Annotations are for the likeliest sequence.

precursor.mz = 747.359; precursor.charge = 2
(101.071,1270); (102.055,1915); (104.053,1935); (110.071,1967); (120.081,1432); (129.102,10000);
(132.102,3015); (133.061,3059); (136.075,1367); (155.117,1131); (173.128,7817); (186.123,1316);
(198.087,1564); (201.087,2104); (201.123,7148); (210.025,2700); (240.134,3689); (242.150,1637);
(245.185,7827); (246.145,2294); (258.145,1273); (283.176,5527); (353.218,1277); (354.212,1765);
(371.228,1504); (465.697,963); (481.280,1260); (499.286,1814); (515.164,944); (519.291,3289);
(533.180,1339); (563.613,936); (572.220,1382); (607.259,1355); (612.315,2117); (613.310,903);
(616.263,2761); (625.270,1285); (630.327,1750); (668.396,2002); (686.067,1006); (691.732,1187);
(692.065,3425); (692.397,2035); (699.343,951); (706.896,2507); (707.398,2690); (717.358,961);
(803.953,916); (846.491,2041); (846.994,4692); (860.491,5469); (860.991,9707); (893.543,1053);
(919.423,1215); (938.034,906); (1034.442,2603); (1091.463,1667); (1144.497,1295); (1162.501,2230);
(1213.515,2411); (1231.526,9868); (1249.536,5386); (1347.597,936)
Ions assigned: {"132.102": "y1+ +L", "245.185": "y2+ +L", "258.145": "b2+ +EK", "371.228": "b3+ +L", "499.286": "b4+ +Q", "630.327": "b5+ +M", "717.358": "b6+ +S", "919.423": "b8+ +SD", "1034.442": "b9+ +D", "1091.463": "b10+ +G", "1162.501": "b11+ +A", "1249.536": "b12+ +S", "625.270": "b12++", "240.134": "b2-H2O+", "353.218": "b3-H2O+", "481.280": "b4-H2O+", "612.315": "b5-H2O+", "699.343": "b6-H2O+", "1144.497": "b11-H2O+", "1231.526": "b12-H2O+", "616.263": "b12-H2O++", "102.055": "a1+", "101.071": "immonium Q", "104.053": "immonium M"}
Proposed peptide: EKLQMSSDDGASLL, almost certain
Molecular formula: C61H104N16O25S | Calculated mass: 1492.7079 Da | Intensity explained: 36% | Backbone bonds with an ion: 11 of 13 | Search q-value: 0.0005

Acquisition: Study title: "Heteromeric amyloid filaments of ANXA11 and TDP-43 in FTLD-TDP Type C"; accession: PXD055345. The sample material stems from Homo sapiens. Sample details: material: prefrontal cortex, sarkosyl-insoluble filament extract; clinical group: FTLD-TDP type C; extract: sarkosyl-insoluble, chymotrypsin digest; fraction: 1. Proteins were digested with chymotrypsin. These are HCD spectra acquired on Q Exactive Plus.